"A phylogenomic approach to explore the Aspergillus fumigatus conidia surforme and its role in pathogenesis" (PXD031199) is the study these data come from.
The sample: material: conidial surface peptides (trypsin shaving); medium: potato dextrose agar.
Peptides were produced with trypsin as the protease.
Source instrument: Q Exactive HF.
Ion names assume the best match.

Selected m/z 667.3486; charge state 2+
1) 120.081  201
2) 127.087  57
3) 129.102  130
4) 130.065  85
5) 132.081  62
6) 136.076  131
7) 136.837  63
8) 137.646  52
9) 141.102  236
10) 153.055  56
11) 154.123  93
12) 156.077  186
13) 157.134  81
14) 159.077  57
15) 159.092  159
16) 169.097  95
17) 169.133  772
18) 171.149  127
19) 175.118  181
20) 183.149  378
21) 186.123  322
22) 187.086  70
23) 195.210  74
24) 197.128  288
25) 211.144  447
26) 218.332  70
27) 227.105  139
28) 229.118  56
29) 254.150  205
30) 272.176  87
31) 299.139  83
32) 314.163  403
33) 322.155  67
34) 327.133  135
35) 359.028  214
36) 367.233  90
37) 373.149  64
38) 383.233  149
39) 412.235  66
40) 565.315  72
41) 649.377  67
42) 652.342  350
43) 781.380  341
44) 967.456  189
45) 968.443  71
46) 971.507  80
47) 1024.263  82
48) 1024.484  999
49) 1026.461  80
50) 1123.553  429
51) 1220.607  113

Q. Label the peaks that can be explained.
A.
y9 1024.484
int PV-CO 169.133
b2 211.144
y10 1123.553
a2 183.149
y6 652.342
y7 781.380
int PV 197.128
int PVG 254.150
F immonium 120.081
y8 967.456
y1 175.118
W immonium 159.092
y11 1220.607
b4 367.233
int GWE 373.149

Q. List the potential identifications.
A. LPVGWESFGSVR
Est. probability: 99%

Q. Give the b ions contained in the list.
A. b2 and b4.

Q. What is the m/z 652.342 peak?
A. The identity of the m/z 652.342 peak is y6: the last 6 residues (SFGSVR), charge 1+.

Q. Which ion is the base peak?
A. Peak m/z 1024.484 -> y9: the last 9 residues (GWESFGSVR), charge 1+.